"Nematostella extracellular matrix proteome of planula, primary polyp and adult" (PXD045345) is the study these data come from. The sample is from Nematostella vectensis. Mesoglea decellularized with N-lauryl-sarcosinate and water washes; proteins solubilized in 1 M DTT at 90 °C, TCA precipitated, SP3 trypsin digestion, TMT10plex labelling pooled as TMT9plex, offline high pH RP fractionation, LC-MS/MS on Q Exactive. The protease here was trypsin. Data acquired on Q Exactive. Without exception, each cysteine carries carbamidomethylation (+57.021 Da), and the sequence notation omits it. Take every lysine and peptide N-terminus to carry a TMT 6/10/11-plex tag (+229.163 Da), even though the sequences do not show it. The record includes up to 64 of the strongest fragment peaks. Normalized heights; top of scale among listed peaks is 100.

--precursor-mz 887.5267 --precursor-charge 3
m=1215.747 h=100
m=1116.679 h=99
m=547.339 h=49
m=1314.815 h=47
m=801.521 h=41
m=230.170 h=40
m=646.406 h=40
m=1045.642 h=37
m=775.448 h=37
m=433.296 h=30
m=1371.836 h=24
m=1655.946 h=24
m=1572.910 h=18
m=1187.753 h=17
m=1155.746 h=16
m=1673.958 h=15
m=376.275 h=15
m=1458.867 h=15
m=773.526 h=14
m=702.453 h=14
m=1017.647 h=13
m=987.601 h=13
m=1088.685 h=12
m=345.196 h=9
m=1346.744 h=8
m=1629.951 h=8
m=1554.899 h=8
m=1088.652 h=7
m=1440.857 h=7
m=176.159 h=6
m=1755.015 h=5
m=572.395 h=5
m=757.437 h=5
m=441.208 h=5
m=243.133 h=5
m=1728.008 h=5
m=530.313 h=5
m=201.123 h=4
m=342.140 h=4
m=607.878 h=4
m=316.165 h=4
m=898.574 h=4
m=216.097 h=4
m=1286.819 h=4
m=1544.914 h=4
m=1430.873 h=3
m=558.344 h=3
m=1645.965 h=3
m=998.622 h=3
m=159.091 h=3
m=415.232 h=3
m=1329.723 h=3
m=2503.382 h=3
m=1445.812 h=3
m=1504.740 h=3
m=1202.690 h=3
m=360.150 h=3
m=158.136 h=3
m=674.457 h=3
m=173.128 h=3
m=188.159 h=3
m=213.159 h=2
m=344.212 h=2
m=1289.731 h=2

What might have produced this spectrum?
DKVPFAVVGSNTVLEVNGK
Confidence: 99%

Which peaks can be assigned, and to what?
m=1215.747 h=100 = b7
m=1116.679 h=99 = b6
m=547.339 h=49 = y3
m=1314.815 h=47 = b8
m=801.521 h=41 = b3
m=230.170 h=40 = whole tag
m=646.406 h=40 = y4
m=1045.642 h=37 = b5
m=775.448 h=37 = y5
m=433.296 h=30 = y2
m=1371.836 h=24 = b9
m=1655.946 h=24 = b12-H2O
m=1572.910 h=18 = b11
m=1187.753 h=17 = a7
m=1155.746 h=16 = none
m=1673.958 h=15 = b12
m=376.275 h=15 = y1
m=1458.867 h=15 = b10
m=773.526 h=14 = a3
m=702.453 h=14 = b2
m=1017.647 h=13 = a5
m=987.601 h=13 = y7
m=1088.685 h=12 = a6
m=345.196 h=9 = b1
m=1346.744 h=8 = y11
m=1629.951 h=8 = none
m=1554.899 h=8 = b11-H2O
m=1088.652 h=7 = y8
m=1440.857 h=7 = b10-H2O
m=176.159 h=6 = none
m=1755.015 h=5 = b13-H2O
m=572.395 h=5 = none
m=757.437 h=5 = y5-H2O
m=441.208 h=5 = none
m=243.133 h=5 = LE internal
m=1728.008 h=5 = none
m=530.313 h=5 = y3-NH3
m=201.123 h=4 = TV internal
m=342.140 h=4 = none
m=607.878 h=4 = none
m=316.165 h=4 = PFA internal
m=898.574 h=4 = b4
m=216.097 h=4 = NT internal
m=1286.819 h=4 = a8
m=1544.914 h=4 = a11
m=1430.873 h=3 = a10
m=558.344 h=3 = none
m=1645.965 h=3 = a12
m=998.622 h=3 = none
m=159.091 h=3 = none
m=415.232 h=3 = VPFA internal
m=1329.723 h=3 = y11-NH3
m=2503.382 h=3 = none
m=1445.812 h=3 = y12
m=1504.740 h=3 = none
m=1202.690 h=3 = y9
m=360.150 h=3 = GSNT internal
m=158.136 h=3 = none
m=674.457 h=3 = a2
m=173.128 h=3 = TV-CO internal
m=188.159 h=3 = none
m=213.159 h=2 = VL internal
m=344.212 h=2 = none
m=1289.731 h=2 = y10

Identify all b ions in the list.
b1, b2, b3, b4, b5, b6, b7, b8, b9, b10, b11 and b12.

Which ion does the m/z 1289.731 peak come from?
m/z 1289.731 = y10; the last 10 residues (SNTVLEVNGK), charge 1+.